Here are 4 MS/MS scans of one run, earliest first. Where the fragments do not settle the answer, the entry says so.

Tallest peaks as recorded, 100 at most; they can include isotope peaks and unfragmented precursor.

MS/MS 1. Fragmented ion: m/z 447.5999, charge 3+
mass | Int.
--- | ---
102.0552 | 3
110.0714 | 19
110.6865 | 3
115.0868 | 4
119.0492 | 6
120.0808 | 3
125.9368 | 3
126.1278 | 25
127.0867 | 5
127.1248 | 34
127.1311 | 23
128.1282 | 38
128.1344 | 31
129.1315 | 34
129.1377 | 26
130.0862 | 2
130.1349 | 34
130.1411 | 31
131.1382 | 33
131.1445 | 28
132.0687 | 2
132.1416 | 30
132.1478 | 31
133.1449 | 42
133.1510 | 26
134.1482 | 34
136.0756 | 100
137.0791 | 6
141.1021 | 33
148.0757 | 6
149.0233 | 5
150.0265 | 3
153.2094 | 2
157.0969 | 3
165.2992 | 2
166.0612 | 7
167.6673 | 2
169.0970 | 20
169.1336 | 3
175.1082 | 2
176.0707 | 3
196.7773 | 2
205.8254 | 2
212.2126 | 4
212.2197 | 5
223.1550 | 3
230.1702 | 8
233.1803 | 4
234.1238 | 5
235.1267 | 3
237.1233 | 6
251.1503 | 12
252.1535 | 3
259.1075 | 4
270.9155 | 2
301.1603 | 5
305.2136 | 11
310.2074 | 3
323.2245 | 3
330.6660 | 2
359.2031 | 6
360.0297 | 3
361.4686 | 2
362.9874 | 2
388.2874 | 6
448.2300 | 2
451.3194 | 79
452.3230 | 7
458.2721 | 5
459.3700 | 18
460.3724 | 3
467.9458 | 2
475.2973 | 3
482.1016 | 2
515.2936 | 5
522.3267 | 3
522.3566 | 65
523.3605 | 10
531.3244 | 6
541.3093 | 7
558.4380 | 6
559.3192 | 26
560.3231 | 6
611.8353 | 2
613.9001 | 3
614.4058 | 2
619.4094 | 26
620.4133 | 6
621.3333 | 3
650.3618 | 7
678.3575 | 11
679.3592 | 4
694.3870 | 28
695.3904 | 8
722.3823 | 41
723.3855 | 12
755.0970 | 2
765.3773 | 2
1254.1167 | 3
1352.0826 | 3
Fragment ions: nothing assigned
Peptide: not identified
Precursor neutral mass: 1339.778 Da

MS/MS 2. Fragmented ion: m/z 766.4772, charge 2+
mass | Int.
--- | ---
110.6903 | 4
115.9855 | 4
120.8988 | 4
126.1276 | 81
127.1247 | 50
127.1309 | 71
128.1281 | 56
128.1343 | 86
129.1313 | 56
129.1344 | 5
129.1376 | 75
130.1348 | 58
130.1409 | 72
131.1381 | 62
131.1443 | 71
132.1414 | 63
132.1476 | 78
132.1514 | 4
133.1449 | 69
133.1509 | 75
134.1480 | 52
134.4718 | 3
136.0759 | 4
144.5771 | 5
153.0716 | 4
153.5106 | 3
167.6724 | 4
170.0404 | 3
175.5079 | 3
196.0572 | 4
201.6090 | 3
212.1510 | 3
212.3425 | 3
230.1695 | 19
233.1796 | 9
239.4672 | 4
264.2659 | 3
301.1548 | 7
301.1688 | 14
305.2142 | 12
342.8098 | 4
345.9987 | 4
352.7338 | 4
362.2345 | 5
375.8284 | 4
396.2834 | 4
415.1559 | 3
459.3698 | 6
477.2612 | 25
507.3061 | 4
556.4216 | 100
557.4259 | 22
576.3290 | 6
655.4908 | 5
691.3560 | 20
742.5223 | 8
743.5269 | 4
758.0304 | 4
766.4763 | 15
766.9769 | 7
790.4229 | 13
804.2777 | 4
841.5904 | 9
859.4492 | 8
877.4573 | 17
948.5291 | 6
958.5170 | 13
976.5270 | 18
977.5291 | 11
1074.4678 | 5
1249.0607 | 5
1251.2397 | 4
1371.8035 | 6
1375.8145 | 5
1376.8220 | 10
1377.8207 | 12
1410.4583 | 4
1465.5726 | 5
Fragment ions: nothing assigned
Peptide: unknown
Precursor neutral mass: 1530.940 Da

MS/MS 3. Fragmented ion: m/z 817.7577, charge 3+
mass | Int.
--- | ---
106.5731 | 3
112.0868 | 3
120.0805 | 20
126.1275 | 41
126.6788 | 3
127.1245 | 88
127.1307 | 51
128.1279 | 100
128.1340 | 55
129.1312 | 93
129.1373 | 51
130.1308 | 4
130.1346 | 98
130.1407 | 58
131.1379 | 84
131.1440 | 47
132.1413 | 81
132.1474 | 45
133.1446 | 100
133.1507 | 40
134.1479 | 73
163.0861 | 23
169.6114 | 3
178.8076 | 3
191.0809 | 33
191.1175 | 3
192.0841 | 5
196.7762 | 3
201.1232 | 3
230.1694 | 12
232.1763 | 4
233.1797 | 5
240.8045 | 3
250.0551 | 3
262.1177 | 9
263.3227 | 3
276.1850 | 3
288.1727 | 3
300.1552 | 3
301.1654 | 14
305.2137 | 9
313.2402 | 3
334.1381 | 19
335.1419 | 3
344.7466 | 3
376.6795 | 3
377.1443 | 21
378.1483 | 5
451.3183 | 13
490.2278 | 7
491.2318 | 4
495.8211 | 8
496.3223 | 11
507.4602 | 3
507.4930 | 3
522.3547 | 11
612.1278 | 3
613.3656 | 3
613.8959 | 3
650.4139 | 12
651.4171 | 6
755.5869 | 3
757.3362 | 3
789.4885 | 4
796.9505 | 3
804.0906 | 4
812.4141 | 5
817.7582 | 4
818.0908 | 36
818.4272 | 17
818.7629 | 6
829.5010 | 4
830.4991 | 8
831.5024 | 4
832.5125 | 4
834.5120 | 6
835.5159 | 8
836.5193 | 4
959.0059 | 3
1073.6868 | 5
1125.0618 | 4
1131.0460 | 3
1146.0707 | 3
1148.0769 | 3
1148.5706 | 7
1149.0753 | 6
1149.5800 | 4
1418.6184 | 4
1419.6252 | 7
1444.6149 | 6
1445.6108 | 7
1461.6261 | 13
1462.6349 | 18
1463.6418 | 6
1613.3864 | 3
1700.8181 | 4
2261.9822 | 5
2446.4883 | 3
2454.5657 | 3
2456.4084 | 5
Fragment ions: nothing assigned
Peptide: no peptide assigned
Precursor neutral mass: 2450.251 Da

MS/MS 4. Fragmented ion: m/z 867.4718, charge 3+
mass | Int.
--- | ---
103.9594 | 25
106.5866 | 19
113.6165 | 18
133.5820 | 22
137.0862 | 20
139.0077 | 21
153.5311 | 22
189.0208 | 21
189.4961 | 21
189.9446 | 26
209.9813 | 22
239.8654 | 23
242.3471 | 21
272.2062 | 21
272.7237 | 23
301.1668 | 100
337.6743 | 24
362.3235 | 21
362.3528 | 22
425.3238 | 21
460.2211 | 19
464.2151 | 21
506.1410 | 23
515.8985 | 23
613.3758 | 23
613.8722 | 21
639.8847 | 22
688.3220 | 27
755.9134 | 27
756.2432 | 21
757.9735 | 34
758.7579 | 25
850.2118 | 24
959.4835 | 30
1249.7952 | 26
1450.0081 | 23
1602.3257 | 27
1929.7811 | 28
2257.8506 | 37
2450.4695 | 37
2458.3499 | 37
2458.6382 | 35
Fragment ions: nothing assigned
Peptide: not identified
Precursor neutral mass: 2599.394 Da

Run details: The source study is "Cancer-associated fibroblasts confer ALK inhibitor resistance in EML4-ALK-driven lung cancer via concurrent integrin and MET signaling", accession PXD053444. Sample: Homo sapiens. Sample details: run type: fraction series; extract: whole proteome (no phospho-enrichment); tmt channels: vehicle (DMSO) or ALK inhibitor (AL1), monoculture or coculture with fibroblasts, 4 replicates each; fraction: 11. Protease for the digest: trypsin. Run on Q Exactive, fragmented with HCD.